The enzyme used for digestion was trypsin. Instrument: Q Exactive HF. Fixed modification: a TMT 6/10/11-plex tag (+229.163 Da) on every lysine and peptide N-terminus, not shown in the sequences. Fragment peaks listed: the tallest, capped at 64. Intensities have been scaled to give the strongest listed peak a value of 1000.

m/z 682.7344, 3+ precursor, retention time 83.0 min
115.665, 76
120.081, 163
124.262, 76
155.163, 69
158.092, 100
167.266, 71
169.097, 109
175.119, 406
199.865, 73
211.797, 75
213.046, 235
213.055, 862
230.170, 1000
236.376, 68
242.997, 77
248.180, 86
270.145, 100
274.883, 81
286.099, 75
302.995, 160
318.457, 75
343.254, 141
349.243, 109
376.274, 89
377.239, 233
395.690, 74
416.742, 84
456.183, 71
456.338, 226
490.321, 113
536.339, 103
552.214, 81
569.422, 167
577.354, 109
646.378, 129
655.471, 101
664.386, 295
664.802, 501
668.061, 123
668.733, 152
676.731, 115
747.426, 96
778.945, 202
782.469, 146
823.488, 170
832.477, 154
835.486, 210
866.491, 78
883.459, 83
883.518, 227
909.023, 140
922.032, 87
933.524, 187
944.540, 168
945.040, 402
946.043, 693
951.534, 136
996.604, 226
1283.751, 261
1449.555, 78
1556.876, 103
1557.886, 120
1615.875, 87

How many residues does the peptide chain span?
The peptide has 14 residues.

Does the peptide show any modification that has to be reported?
Modifications to report: none.

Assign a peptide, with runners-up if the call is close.
1) FLSSVSTVLTSKYR (confidence 99%)

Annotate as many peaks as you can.
120.08 imm. F, 158.09 y1-17, 175.12 y1, 230.17 cleaved tag, 349.24 a1, 377.24 b1, 490.32 b2, 577.35 b3, 646.38 b4-18, 664.39 b4, 676.73 prec-18^3, 778.95 y12^2, 782.47 y4, 832.48 b6-18, 835.49 y13^2, 866.49 y5-17, 883.52 y5, 933.52 b7-18, 951.53 b7, 996.60 y6, 1283.75 y9, 1556.88 y12, 1557.89 y12+i

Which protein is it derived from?
Hemoglobin subunit alpha (HBA, P01958), residues 129 to 142; the same sequence is also encoded elsewhere (other genes: 1).